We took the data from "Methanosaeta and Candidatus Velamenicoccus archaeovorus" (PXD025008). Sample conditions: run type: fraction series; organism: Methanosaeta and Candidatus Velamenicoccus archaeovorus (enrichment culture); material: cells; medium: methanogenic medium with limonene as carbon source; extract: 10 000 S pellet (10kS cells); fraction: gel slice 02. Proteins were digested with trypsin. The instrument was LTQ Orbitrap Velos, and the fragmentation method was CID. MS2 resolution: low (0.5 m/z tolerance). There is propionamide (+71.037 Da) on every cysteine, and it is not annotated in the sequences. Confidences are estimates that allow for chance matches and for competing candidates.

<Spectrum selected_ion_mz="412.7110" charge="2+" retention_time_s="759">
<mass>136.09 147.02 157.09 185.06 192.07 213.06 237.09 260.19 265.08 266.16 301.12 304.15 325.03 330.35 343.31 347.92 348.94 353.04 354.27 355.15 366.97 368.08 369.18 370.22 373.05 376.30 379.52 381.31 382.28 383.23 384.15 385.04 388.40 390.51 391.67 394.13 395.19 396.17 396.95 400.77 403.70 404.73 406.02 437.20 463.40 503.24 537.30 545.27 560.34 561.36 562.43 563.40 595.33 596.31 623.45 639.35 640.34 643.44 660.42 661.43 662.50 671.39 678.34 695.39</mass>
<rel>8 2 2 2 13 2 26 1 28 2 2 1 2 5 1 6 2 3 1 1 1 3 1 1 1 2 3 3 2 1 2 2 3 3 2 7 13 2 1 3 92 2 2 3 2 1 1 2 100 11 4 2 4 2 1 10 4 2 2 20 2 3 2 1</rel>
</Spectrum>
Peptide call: YTGDQIK, near certain
Monoisotopic mass: 823.4076 Da | Matched intensity: 65% | Cleavages seen: 4 of 6 | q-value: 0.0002 | Order taken from the database: G3-D4, Q5-I6
Fragment ions: y1+ at 147.02, a2+ at 237.09, b2+ at 265.08, y3+ at 388.40, precursor-H2O++ at 403.70, b4+ at 437.20, y5+ at 560.34, y5+ isotope at 561.36, y6+ at 661.43, y6+ isotope at 662.50